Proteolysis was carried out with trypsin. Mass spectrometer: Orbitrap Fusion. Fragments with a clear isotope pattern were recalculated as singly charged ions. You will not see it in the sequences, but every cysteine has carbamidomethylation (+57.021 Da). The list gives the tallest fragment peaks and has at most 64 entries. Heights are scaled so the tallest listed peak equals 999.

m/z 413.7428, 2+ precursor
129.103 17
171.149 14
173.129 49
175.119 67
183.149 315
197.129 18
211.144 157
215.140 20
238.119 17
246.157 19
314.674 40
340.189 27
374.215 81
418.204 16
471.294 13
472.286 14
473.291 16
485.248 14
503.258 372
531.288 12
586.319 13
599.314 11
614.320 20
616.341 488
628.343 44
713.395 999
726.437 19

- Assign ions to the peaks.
  175.119 = y(1)+ +R, 246.157 = y(2)+ +A, 374.215 = y(3)+ +Q, 503.258 = y(4)+ +E, 616.341 = y(5)+ +L, 713.395 = y(6)+ +P, 211.144 = b(2)+ +LP, 485.248 = y(4)-H2O+, 599.314 = y(5)-NH3+, 183.149 = a(2)+, 340.189 = internal PLE

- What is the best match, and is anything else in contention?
  LPLEQAR, probability 99%

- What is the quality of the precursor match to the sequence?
  Referenced to the computed m/z of 413.7427, the error is +0.2 ppm.

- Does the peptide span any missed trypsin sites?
  None were missed.

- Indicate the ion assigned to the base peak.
  m/z 713.395 corresponds to y(6)+, i.e. the last 6 residues (PLEQAR), charge 1+.

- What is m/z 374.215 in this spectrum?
  m/z 374.215: y(3)+, the last 3 residues (QAR), charge 1+.